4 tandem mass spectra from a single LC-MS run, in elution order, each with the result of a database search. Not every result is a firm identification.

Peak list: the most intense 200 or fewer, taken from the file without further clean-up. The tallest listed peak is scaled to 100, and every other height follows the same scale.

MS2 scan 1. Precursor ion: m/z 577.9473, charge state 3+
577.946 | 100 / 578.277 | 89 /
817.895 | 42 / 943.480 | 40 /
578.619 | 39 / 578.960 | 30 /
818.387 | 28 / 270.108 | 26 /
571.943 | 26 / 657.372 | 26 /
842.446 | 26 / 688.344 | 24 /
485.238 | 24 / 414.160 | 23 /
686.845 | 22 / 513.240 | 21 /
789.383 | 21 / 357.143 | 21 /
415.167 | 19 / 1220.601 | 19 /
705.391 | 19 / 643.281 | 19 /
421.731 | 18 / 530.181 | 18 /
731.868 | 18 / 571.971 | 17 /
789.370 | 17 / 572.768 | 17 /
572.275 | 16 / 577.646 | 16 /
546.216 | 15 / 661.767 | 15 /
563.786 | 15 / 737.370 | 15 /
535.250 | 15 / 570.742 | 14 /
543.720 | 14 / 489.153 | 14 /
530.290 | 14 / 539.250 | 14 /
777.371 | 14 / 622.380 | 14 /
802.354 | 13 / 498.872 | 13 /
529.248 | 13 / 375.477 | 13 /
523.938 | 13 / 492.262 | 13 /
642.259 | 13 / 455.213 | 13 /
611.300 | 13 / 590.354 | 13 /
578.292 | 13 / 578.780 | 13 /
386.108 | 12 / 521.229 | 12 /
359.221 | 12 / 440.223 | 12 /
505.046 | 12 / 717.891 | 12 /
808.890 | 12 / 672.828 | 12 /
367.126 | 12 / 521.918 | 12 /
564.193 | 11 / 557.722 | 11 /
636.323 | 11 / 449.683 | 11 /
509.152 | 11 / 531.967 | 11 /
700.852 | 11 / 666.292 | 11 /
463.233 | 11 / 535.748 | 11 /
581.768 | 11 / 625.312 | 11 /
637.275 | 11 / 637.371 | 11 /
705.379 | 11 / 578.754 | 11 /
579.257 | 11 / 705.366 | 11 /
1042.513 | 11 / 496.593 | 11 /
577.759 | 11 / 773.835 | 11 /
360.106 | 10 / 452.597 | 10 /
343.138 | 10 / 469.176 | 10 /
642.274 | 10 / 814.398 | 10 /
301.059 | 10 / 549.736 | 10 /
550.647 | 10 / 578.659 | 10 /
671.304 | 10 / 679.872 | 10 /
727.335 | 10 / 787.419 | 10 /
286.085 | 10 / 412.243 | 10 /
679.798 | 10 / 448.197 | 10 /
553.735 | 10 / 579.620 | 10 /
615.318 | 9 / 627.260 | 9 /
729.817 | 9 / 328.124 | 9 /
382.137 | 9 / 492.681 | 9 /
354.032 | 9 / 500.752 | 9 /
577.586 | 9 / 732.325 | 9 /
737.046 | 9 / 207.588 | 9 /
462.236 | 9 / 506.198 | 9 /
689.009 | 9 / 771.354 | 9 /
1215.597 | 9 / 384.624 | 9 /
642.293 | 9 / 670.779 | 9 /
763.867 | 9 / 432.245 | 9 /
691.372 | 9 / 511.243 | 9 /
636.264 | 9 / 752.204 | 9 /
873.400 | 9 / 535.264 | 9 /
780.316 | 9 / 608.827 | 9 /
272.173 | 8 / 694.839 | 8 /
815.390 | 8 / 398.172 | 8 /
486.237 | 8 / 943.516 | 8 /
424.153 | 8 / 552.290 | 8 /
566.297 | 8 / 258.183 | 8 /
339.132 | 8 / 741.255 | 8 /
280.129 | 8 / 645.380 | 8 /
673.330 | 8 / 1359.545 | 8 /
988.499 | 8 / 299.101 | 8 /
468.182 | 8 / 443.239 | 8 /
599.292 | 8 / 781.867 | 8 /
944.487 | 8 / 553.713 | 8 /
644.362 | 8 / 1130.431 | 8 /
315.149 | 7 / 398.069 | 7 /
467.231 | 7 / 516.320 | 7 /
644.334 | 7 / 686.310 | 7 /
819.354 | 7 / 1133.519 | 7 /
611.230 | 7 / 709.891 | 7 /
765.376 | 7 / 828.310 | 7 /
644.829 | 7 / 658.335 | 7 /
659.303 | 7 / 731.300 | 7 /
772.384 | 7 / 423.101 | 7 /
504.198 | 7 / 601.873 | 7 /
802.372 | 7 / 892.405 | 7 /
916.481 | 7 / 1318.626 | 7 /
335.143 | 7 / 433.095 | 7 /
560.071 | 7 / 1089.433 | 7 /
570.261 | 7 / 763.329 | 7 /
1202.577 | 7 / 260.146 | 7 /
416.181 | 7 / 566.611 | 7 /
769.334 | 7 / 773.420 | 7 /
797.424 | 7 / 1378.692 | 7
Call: PGDSGVEFTHDESVKK
Match confidence: 0.99
Fragment assignments: 590.35 y5, 705.38 y6, 842.45 y7, 943.48 y8, 688.34 y12 2+, 731.87 y13 2+, 789.37 y14 2+, 817.90 y15 2+, 270.11 b3, 357.14 b4, 414.16 b5, 513.24 b6, 642.27 b7, 636.26 b12 2+, 258.18 y2-NH3, 463.23 y8-H2O 2+, 1202.58 y10-NH3, 808.89 y15-H2O 2+, 339.13 b4-H2O, 627.26 b12-H2O 2+, 670.78 b13-H2O 2+, 485.24 a6, 571.94 parent-H2O 3+, 577.95 parent 3+, 382.14 internal HDE, 486.24 a6 iso1, 572.28 parent-H2O 3+ iso1, 578.28 parent 3+ iso1, 944.49 y8 iso1

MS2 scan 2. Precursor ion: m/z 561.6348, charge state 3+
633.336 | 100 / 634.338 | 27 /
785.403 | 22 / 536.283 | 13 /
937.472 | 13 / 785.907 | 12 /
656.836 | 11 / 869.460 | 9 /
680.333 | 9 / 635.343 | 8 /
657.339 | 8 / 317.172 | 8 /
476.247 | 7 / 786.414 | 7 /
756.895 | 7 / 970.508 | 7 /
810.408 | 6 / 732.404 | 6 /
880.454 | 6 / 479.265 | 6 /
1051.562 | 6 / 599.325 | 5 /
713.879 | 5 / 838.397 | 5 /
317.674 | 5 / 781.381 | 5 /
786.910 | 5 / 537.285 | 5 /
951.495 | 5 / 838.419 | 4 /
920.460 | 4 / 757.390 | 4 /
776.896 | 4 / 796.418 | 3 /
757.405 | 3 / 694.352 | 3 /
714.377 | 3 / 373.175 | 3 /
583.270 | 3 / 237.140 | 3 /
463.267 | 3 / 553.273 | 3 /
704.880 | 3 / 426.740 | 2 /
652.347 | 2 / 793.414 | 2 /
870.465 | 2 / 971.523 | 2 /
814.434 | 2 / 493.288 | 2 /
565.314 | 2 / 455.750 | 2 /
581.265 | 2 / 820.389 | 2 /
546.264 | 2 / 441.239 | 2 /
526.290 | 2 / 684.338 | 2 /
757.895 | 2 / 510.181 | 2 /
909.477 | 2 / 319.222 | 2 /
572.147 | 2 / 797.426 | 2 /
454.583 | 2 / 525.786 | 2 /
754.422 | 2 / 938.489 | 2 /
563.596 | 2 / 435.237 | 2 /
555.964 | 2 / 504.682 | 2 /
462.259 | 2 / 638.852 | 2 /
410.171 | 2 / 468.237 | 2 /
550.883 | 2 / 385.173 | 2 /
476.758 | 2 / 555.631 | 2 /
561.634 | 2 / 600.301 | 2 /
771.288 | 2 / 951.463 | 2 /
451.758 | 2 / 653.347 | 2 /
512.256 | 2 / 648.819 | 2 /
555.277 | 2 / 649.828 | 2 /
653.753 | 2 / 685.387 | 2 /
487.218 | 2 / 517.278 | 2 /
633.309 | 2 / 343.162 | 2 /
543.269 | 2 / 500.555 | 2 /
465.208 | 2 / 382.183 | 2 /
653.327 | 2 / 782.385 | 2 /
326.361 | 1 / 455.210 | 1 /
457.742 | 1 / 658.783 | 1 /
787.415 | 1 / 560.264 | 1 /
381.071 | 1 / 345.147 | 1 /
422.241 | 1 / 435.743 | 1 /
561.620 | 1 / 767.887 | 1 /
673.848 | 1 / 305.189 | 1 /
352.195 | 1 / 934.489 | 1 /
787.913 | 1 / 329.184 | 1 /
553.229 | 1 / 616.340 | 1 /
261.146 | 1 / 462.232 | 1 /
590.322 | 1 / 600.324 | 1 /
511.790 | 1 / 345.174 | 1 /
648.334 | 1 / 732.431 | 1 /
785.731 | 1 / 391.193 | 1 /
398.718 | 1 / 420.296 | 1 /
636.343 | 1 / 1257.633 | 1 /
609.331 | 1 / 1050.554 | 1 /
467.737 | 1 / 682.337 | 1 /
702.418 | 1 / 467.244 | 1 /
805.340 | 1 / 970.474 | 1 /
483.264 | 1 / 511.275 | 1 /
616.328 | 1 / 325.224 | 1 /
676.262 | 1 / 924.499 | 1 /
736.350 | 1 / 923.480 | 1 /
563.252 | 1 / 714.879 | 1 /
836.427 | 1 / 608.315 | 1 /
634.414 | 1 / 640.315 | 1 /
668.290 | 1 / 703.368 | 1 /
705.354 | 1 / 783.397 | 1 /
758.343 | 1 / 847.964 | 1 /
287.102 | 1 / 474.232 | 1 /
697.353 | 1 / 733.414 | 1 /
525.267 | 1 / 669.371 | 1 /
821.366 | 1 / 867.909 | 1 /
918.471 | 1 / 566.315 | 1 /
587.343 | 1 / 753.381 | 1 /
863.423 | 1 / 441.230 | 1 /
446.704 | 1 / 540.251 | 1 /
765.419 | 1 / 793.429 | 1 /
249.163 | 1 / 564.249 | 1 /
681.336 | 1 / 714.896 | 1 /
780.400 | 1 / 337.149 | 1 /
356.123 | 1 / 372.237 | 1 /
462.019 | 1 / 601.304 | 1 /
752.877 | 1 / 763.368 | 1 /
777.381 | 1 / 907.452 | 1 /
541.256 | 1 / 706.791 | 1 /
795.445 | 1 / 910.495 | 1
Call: no confident match

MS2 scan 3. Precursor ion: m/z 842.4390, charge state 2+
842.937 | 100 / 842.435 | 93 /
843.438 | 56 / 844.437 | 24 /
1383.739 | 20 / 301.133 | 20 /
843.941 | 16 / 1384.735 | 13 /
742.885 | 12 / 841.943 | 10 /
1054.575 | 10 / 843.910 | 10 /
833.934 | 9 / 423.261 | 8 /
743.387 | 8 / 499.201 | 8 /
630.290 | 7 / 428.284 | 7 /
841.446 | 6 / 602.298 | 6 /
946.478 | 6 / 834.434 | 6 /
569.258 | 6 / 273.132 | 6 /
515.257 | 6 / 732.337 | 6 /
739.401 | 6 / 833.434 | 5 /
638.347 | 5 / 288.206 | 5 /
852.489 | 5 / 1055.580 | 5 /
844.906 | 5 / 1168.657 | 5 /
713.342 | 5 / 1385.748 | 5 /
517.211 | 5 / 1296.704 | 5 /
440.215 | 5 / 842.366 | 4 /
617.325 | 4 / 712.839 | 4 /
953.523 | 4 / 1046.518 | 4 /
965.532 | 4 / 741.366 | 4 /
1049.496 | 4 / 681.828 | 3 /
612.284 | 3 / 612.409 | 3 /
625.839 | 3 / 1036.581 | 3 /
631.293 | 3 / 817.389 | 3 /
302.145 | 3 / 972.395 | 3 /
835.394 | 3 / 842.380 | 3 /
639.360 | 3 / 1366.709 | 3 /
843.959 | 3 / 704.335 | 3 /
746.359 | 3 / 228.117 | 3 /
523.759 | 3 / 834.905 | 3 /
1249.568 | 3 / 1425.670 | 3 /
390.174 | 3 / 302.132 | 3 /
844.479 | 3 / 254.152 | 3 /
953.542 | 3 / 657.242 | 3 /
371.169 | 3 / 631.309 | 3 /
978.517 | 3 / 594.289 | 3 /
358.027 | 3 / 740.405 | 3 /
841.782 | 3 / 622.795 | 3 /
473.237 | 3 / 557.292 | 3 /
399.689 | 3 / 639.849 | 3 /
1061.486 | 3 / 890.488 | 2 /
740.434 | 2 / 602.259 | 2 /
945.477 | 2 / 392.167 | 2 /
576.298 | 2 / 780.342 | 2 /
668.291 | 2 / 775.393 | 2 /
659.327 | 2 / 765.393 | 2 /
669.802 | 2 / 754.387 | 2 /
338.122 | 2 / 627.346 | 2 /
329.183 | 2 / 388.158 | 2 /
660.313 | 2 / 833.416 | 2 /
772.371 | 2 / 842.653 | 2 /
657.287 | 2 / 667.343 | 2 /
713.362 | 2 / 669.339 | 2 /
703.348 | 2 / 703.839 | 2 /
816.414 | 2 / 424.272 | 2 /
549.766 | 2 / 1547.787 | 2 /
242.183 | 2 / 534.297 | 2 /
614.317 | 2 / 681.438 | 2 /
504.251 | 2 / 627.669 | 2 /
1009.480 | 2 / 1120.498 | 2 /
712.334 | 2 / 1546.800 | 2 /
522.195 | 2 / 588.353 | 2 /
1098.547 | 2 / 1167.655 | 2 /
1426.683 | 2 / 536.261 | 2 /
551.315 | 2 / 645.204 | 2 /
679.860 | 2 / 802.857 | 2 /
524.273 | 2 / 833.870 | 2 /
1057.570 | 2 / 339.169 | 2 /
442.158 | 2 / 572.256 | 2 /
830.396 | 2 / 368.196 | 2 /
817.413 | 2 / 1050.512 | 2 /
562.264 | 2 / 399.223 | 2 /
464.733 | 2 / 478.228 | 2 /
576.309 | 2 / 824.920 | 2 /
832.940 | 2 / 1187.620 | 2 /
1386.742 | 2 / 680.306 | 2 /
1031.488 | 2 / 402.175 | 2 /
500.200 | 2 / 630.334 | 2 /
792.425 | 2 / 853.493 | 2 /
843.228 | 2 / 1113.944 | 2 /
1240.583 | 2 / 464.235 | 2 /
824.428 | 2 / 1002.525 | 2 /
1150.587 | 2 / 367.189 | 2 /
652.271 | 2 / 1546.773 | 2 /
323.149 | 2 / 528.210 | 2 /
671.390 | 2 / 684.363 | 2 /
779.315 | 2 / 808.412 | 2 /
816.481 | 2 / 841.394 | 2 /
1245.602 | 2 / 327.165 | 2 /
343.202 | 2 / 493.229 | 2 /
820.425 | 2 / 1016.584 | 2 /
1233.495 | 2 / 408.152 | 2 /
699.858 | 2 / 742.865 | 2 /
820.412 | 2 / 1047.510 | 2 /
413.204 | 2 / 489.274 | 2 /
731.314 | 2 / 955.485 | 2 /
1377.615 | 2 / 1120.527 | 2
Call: HYSELTTLTSQYIK
Match confidence: 0.99
Fragment assignments: 423.26 y3, 551.32 y4, 638.35 y5, 739.40 y6, 852.49 y7, 953.52 y8, 1054.58 y9, 1167.66 y10, 1296.70 y11, 1383.74 y12, 1546.80 y13, 301.13 b2, 388.16 b3, 517.21 b4, 630.29 b5, 945.48 b8, 473.24 b8 2+, 1046.52 b9, 523.76 b9 2+, 631.31 b11 2+, 712.84 b12 2+, 534.30 y4-NH3, 1036.58 y9-H2O, 639.85 y11-H2O 2+, 1366.71 y12-NH3, 765.39 y13-NH3 2+, 499.20 b4-H2O, 612.28 b5-H2O, 464.24 b8-H2O 2+, 622.80 b11-NH3 2+, 703.84 b12-H2O 2+, 704.34 b12-NH3 2+, 273.13 a2, 602.30 a5, 833.43 parent-H2O 2+, 833.93 parent-NH3 2+, 842.44 parent 2+, 493.23 internal YSEL, 464.73 b8-H2O 2+ iso1, 500.20 b4-H2O iso1, 631.29 b5 iso1, 713.34 b12 2+ iso1, 740.41 y6 iso1, 834.43 parent-NH3 2+ iso1, 842.94 parent 2+ iso1, 843.44 parent 2+ iso2, 843.94 parent 2+ iso3, 853.49 y7 iso1, 1055.58 y9 iso1, 1384.74 y12 iso1, 1385.75 y12 iso2, 1386.74 y12 iso3

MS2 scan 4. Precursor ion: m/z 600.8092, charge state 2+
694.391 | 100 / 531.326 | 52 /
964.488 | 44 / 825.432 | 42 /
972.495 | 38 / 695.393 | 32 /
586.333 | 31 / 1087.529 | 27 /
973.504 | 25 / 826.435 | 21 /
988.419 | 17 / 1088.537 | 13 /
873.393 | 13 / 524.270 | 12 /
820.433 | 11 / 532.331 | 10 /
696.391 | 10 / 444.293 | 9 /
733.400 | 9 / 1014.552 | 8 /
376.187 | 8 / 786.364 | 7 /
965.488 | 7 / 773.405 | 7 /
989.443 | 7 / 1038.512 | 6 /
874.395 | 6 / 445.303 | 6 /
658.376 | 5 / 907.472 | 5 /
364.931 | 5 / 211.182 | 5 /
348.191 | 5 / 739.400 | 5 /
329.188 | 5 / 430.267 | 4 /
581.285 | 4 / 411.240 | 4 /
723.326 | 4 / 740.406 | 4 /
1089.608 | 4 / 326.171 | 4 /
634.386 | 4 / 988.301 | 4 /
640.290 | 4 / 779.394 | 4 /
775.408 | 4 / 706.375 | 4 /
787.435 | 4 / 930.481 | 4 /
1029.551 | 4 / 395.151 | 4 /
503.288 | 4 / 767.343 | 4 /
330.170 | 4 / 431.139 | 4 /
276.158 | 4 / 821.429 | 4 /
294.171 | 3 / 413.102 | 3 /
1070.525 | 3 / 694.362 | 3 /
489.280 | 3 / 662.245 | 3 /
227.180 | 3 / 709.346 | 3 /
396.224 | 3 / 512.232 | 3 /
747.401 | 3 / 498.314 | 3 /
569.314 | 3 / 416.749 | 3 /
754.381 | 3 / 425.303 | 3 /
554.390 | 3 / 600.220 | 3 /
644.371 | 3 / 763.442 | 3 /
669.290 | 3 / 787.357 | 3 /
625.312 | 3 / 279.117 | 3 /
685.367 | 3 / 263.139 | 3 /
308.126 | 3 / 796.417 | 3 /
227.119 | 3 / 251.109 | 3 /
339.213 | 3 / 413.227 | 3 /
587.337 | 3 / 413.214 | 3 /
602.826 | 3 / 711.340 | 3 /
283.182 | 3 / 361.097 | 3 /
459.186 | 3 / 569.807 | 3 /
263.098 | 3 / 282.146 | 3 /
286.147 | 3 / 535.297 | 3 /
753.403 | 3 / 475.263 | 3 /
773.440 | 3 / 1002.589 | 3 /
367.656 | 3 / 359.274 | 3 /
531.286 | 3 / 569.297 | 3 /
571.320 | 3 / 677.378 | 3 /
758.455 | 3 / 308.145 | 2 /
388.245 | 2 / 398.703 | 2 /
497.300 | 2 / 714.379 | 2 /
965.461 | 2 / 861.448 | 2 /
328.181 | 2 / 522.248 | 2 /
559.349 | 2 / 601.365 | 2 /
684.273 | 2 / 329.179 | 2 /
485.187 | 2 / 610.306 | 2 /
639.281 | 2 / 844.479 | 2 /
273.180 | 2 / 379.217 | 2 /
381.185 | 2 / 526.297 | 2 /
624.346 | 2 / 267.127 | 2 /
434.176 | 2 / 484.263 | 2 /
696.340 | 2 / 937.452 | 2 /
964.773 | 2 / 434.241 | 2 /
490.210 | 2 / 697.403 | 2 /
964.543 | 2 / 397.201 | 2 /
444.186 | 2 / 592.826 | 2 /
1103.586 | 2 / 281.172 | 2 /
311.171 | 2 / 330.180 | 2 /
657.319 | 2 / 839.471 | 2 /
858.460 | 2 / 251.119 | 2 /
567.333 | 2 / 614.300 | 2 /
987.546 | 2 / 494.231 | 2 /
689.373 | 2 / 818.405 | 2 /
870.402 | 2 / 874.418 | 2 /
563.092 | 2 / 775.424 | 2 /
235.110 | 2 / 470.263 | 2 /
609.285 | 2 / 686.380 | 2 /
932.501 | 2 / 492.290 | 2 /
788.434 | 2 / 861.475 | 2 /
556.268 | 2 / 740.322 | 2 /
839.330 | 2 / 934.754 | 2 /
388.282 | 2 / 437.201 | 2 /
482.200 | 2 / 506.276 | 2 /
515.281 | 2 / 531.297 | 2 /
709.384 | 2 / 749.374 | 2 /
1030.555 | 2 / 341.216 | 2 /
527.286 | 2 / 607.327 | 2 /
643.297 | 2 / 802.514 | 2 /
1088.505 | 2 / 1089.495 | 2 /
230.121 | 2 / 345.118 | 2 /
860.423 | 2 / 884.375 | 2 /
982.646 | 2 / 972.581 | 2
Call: IDFMYSGVLR
Match confidence: 0.99
Fragment assignments: 444.29 y4, 531.33 y5, 694.39 y6, 825.43 y7, 413.21 y7 2+, 972.50 y8, 1087.53 y9, 376.19 b3, 348.19 a3, 308.13 internal YSG, 532.33 y5 iso1, 695.39 y6 iso1, 696.39 y6 iso2, 826.44 y7 iso1, 973.50 y8 iso1, 1088.54 y9 iso1

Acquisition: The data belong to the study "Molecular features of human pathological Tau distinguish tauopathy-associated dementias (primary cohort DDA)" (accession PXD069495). The origin of the sample is Homo sapiens. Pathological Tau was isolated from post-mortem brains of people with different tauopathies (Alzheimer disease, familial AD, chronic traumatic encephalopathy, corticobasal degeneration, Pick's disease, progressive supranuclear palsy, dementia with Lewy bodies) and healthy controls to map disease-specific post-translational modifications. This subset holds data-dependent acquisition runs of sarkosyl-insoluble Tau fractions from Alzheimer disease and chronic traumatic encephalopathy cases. Sample details: material: cerebral cortex; clinical group: Alzheimer disease; extract: sarkosyl-insoluble fraction. Protein cleavage by trypsin. Instrument = timsTOF Pro.